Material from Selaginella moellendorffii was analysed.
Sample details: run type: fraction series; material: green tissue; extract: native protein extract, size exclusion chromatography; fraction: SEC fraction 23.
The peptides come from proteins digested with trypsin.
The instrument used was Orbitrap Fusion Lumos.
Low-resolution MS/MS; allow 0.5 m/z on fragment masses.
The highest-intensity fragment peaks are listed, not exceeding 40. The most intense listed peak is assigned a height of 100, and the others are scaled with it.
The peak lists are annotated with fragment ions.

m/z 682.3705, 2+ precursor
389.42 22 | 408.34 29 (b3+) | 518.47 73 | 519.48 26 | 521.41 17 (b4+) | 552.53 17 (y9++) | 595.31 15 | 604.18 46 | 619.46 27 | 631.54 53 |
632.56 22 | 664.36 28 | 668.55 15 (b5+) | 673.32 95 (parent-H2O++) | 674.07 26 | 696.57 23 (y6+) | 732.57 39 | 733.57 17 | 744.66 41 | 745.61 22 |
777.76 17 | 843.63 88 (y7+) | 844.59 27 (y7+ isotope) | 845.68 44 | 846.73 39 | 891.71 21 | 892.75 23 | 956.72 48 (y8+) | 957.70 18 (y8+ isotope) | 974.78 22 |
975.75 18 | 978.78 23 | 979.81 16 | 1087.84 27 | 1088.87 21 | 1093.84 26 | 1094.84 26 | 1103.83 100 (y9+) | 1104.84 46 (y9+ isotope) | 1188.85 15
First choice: LFFIFDSLSFK, 90%
Modifications: none | Molecular formula: C70H98N12O16 | Theoretical neutral mass: 1362.7224 Da | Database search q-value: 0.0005 | Taxon: Selaginella moellendorffii | Neutral mass: 1362.726 Da